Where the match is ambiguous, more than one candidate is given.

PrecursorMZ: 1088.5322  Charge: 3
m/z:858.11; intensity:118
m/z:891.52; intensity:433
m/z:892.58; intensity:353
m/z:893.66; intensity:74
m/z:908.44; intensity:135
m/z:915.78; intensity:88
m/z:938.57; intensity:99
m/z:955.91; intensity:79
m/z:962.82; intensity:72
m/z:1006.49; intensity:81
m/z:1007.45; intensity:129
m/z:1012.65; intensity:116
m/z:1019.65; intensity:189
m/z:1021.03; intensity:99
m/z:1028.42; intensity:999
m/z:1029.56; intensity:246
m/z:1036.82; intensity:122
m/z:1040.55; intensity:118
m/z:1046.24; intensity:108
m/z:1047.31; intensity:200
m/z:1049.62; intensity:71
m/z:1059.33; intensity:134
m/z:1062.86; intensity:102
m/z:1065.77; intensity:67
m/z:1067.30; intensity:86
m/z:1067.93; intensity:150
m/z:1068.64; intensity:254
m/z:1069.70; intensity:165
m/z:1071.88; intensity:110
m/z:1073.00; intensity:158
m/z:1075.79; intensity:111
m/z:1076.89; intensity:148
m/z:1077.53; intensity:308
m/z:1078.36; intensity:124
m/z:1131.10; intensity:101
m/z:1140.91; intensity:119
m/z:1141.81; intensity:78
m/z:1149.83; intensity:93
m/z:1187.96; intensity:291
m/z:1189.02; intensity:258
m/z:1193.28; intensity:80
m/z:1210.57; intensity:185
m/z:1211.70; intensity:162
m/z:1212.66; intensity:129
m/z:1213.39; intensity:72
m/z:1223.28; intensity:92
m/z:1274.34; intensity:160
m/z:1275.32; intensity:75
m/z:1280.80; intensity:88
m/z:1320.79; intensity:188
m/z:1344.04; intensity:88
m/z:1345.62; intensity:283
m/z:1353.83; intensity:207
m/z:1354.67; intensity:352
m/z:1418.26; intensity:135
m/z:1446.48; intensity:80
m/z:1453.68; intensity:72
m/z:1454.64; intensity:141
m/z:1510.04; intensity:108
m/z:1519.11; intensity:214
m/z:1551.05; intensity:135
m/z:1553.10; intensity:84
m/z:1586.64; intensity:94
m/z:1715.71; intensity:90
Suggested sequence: no reliable match
Observed mass: 3262.575 Da

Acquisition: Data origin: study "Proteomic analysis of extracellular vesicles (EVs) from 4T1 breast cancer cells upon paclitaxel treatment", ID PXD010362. Organism: Mus musculus. Conditions of this sample: strain: 4T1; material: extracellular vesicles; treatment: vehicle (cremophor); time: 72 h; medium: EV-depleted medium with 5% FBS. Instrument of acquisition: LTQ Orbitrap Elite. Fragment m/z values are accurate only to about 0.5.